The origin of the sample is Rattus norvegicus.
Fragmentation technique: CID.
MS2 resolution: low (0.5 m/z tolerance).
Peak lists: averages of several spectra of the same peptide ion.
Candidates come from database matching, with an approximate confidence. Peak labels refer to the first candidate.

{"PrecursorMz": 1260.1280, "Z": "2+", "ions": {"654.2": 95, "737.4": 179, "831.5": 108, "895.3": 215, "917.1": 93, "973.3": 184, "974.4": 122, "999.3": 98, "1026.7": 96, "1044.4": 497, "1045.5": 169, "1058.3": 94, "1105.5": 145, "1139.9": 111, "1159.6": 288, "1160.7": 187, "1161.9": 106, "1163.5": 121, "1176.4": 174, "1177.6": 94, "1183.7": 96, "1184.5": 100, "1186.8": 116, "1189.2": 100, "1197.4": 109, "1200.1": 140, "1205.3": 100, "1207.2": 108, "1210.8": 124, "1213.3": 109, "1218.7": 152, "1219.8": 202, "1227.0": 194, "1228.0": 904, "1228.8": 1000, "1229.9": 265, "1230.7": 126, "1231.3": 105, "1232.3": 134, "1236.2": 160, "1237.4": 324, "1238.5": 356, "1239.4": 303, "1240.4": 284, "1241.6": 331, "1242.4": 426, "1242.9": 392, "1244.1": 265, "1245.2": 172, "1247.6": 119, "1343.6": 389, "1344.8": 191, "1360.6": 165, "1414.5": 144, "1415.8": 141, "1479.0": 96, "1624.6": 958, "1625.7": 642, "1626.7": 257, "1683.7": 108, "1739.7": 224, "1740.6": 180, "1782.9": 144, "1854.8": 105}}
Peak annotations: [(737.4, "y6"), (973.3, "y8 +HV"), (1044.4, "y9 +A"), (1159.6, "y10 +D"), (1343.6, "y12 +AL"), (1414.5, "y13 +A"), (1624.6, "y15 +PL"), (1739.7, "y16 +D"), (1854.8, "y17 +D"), (1189.2, "y21^2+"), (895.3, "b8"), (1105.5, "b10 +PL"), (1176.4, "b11 +A"), (1247.6, "b12 +A"), (1360.6, "b13 +L"), (1683.7, "b16 +DAH"), (1782.9, "b17 +V"), (1045.5, "y9 13C"), (1160.7, "y10 13C"), (1177.6, "b11 13C"), (1625.7, "y15 13C"), (1740.6, "y16 13C")]
Putative peptide: AAVYLM(ox)DDPLAALDAHVSQEVFK
Confidence: 0.99
Chemical formula: C113H175N27O36S
Calculated mass: 2518.2414 Da
Share of listed intensity explained: 38%
Backbone bonds with an ion: 12 of 22
Protein's organism: Rattus norvegicus
Order not fixed by the main ion series: V3-M6, P9-L10, S18-K23